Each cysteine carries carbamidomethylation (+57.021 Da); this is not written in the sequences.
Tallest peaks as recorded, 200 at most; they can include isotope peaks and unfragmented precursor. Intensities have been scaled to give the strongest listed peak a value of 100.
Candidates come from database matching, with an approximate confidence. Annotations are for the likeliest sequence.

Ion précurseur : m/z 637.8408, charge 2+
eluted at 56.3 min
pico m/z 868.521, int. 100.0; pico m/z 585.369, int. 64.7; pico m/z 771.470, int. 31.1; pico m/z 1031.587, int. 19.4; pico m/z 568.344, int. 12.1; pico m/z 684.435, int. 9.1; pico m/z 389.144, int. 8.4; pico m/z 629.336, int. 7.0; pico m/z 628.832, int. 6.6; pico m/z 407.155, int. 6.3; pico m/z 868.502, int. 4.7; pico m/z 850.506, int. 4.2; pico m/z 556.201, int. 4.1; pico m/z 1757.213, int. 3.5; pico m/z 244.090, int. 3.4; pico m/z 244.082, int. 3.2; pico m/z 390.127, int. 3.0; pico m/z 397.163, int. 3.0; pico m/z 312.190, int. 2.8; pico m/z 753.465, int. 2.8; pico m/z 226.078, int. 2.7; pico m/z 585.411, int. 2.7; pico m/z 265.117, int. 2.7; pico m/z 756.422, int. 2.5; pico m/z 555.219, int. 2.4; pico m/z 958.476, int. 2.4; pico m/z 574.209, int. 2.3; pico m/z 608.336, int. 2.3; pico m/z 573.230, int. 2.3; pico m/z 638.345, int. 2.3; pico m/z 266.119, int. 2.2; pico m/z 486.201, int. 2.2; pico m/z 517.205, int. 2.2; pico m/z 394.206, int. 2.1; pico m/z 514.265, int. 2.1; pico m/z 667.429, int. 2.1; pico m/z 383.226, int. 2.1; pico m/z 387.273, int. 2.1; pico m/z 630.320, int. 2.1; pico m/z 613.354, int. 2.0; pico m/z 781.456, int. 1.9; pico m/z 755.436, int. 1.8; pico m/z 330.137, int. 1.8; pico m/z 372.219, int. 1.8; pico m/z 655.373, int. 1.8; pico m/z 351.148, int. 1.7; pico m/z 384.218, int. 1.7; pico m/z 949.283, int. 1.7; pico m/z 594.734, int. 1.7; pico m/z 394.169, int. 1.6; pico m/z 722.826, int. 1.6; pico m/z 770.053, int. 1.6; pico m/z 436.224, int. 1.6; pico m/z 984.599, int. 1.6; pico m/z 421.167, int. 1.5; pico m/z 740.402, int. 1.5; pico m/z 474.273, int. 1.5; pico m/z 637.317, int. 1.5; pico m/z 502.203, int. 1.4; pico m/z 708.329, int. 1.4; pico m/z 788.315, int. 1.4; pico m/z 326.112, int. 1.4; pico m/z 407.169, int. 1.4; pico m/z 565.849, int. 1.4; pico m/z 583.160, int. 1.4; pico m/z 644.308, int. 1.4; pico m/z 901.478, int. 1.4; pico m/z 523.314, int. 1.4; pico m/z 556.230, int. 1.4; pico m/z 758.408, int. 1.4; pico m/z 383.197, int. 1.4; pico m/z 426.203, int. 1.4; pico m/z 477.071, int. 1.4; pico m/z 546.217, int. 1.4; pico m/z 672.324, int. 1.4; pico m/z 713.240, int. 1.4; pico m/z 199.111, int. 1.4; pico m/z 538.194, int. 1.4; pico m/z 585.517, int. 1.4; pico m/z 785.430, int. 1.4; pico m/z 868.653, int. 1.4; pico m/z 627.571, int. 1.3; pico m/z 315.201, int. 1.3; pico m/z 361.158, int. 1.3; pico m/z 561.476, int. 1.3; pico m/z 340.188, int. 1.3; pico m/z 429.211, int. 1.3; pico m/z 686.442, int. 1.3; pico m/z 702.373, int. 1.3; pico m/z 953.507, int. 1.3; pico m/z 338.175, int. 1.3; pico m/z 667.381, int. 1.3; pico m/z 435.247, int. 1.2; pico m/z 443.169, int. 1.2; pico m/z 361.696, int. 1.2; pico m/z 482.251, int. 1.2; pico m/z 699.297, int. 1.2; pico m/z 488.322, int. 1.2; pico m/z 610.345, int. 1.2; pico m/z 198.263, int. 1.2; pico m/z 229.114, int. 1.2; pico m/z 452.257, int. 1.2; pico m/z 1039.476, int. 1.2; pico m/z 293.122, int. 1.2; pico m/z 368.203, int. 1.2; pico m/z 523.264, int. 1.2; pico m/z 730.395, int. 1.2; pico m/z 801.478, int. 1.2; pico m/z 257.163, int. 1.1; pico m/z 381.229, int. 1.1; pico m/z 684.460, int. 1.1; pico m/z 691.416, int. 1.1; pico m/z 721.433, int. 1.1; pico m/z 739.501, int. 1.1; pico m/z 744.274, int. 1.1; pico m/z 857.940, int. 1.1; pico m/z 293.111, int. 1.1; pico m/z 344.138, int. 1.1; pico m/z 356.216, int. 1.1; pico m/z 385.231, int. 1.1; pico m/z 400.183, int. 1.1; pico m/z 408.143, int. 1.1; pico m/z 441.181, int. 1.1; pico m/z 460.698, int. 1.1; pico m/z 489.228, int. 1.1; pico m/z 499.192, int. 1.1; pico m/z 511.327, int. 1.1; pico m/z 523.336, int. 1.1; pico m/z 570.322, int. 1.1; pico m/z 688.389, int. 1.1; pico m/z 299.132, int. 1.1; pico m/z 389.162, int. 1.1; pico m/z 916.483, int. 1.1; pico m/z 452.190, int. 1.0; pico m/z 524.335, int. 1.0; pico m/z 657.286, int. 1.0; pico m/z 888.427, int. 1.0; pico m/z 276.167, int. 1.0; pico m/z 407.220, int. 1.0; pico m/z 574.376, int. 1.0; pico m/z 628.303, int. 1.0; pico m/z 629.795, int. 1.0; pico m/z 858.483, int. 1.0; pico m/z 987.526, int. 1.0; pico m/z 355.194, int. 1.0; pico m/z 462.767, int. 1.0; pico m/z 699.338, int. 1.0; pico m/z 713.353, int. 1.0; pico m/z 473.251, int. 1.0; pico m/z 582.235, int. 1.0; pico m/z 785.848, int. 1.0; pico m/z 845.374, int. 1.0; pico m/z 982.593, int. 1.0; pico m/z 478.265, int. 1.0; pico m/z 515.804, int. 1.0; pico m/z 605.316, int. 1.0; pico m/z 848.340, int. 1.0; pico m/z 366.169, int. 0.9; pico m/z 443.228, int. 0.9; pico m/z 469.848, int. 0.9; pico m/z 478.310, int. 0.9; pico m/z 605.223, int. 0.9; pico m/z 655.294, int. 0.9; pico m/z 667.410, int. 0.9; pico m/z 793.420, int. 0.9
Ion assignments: 387.27 (y3), 488.32 (y4), 585.37 (y5), 684.44 (y6), 771.47 (y7), 868.52 (y8), 1031.59 (y9), 244.09 (b2), 407.16 (b3), 257.16 (y2-NH3), 568.34 (y5-NH3), 667.41 (y6-NH3), 753.47 (y7-H2O), 850.51 (y8-H2O), 226.08 (b2-H2O), 389.14 (b3-H2O), 390.13 (b3-NH3), 486.20 (b4-H2O), 573.23 (b5-H2O), 574.21 (b5-NH3), 628.83 (p-H2O++), 312.19 (int(PTL)), 629.34 (p-H2O++ isotope)
Proposed peptide: QDYPSVPTLVR
Estimated confidence: near certain, 99%
Not ruled out: none close
Formula: C57H91N15O18 | Backbone bonds with an ion: 7 of 10

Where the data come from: The proteins had been digested by trypsin. Source instrument: timsTOF Pro.